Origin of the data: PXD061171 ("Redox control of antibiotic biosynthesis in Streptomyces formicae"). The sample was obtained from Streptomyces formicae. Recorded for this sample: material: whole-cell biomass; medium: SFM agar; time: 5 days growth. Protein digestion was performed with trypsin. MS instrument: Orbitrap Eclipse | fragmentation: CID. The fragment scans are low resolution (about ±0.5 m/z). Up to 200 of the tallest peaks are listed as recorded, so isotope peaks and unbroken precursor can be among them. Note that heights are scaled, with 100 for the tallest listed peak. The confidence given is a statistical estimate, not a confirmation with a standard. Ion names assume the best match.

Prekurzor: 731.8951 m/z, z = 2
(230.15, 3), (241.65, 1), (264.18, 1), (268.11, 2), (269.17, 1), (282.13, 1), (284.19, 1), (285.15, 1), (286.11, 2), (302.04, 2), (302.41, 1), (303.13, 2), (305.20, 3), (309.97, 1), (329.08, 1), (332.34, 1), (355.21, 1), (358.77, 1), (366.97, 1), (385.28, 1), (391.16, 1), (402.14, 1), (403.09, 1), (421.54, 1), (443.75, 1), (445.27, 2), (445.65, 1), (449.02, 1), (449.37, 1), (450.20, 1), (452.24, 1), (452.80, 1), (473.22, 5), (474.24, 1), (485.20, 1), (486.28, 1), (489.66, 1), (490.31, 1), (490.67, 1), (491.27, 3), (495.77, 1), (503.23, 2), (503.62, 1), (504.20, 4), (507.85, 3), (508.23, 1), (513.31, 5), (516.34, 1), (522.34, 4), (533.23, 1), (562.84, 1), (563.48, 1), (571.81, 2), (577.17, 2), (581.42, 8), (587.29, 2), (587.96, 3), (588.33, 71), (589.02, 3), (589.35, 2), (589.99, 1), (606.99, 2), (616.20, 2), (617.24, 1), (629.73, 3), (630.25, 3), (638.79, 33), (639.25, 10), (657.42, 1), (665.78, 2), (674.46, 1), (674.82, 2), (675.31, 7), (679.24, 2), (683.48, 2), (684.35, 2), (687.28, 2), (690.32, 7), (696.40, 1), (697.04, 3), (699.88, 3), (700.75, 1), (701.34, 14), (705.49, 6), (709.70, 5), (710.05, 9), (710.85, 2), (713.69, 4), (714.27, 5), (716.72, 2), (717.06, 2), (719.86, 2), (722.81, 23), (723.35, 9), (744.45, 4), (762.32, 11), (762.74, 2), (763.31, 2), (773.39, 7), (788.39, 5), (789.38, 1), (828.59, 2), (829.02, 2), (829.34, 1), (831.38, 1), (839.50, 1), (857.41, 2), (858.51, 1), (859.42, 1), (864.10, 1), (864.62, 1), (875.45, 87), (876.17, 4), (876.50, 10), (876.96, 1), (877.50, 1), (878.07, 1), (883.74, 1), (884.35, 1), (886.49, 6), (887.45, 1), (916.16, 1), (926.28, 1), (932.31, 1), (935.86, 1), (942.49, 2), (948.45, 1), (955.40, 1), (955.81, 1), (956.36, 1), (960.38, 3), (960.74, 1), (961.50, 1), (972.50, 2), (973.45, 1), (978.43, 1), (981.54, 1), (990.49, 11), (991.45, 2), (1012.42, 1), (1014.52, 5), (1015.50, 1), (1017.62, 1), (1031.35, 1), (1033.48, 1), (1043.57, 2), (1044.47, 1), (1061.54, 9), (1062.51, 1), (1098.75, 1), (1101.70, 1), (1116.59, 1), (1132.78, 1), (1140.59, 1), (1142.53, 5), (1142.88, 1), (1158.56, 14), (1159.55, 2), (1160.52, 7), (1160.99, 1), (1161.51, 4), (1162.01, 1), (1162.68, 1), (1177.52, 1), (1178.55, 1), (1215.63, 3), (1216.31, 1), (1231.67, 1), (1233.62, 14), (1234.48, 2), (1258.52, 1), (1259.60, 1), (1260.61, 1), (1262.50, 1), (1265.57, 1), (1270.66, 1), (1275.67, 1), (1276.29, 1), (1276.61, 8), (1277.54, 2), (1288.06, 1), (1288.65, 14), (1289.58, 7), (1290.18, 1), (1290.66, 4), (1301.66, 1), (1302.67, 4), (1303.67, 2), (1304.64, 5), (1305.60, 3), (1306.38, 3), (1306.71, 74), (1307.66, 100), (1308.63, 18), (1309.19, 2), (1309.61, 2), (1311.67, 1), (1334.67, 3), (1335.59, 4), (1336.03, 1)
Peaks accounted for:
503.23  y4
701.34  y6
788.39  y7
875.45  y8
990.49  y9
473.22  b2
588.33  b3
675.31  b4
762.32  b5
1160.52  b9
1288.65  b10
286.11  y2-NH3
587.29  y5-NH3
857.41  y8-H2O
972.50  y9-H2O
744.45  b5-H2O
1142.53  b9-H2O
445.27  a2
1061.54  y10 or b8
722.81  p-H2O^2+
474.24  b2 isotope
789.38  y7 isotope
858.51  y8-H2O isotope
973.45  y9-H2O isotope
991.45  y9 isotope
1289.58  b10 isotope
Possible sequences:
* [+304.2071]-PADSSPTTVQR: 0.99
Modified residues: a TMTpro tag on the N-terminus
Elemental formula: C55[13C]7H104N16[15N]2O22
Precursor error: +0.6 ppm
Explained intensity: 35%
Cleavages seen: 7 of 10
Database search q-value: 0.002
Source protein: Cytochrome (KY5_7053c, A0A291QK38)
Protein's organism: Streptomyces formicae
Precursor neutral mass: 1461.776 Da